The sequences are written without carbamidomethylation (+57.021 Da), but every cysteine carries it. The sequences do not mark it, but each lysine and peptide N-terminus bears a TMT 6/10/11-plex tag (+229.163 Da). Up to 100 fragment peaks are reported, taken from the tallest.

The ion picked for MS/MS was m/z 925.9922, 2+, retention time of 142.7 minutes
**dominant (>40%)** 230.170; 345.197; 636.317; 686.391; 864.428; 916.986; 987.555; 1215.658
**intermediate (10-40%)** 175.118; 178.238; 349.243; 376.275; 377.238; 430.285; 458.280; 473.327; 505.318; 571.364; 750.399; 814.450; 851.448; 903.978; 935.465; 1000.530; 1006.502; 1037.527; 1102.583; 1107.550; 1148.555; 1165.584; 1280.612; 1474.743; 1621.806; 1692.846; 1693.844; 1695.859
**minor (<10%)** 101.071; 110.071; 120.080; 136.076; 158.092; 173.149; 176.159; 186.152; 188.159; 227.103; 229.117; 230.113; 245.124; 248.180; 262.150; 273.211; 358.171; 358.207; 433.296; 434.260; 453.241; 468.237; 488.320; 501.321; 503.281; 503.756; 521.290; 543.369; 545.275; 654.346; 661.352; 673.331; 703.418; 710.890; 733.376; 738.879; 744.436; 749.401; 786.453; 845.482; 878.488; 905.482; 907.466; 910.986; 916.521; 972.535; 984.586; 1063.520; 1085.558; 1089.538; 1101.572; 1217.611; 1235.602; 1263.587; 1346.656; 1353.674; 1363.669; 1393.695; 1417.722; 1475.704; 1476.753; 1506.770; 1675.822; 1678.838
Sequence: DILDQWTNMEK (very strong)
Elemental formula: C76[13C]8H133N17[15N]2O25S
Precursor mass error: +2.6 ppm
Share of listed intensity explained: 45%
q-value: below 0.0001
Protein match: medium-chain acyl-CoA ligase (ACSM3, A0ABI7Z2V9)
Taxon: Felis catus
Order not fixed by the main ion series: N8-M9
Annotation: imm. Q (101.071) | tag ion (230.170) | b1 (345.197) | y1 (376.275) | a2 (430.285) | b2 (458.280) | y2 (505.318) | a3 (543.369) | b3 (571.364) | b4 (686.391) | y4-NH3 (733.376) | y4 (750.399) | a5 (786.453) | b5 (814.450) | y5 (851.448) | parent-H2O^2+ (916.986) | a6 (972.535) | b6 (1000.530) | y6 (1037.527) | b7 (1101.572) | b7 isotope (1102.583) | y7-NH3 (1148.555) | y7 (1165.584) | y8-NH3 (1263.587) | y8 (1280.612) | b9 (1346.656) | y9 (1393.695) | b10 (1475.704) | y10 (1506.770)

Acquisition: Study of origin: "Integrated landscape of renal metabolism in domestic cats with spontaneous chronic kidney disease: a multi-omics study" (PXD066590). The origin of the sample is Felis catus. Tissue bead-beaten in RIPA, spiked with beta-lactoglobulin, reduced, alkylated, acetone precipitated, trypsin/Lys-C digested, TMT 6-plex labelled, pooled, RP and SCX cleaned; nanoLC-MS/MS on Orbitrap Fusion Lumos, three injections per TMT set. Conditions of this sample: material: kidney cortex. Protein digestion was performed with trypsin. The instrument was Orbitrap Fusion Lumos.